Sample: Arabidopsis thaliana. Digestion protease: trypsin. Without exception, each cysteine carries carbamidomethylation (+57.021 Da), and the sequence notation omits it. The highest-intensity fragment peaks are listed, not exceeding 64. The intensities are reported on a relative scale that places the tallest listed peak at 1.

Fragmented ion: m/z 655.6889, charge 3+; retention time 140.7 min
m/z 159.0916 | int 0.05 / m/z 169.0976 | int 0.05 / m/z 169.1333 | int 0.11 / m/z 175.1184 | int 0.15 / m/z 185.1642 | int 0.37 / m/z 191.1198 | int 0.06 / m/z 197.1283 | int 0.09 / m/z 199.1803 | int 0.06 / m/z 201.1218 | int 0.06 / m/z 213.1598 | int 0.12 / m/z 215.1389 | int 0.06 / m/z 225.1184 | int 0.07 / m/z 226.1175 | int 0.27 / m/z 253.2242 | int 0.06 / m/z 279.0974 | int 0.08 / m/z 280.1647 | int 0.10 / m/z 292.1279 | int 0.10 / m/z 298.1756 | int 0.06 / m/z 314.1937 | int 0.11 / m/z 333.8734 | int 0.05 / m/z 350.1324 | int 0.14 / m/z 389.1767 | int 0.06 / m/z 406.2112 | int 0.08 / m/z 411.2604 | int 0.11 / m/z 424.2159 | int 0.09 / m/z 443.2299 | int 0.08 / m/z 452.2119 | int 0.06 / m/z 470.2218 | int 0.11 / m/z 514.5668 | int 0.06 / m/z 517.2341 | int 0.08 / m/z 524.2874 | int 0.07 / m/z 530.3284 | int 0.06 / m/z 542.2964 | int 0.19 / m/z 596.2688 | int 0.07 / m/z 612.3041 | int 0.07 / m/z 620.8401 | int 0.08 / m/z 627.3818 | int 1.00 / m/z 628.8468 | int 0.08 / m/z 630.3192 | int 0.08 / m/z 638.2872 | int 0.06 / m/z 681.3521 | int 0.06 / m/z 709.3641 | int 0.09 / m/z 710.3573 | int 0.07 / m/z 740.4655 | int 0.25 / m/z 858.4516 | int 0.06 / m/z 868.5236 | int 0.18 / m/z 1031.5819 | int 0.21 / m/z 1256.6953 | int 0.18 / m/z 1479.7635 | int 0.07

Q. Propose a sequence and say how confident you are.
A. VIYDAFPQYQLPEIIR
Assignment confidence: 99%

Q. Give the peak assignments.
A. 175.1184 = y1, 185.1642 = a2, 213.1598 = b2, 226.1175 = PQ internal, 279.0974 = YD internal, 292.1279 = QY internal, 314.1937 = y5^2, 350.1324 = YDA internal, 530.3284 = y4, 627.3818 = y5, 628.8468 = y10^2, 630.3192 = PQYQL internal, 740.4655 = y6, 868.5236 = y7, 1031.5819 = y8, 1256.6953 = y10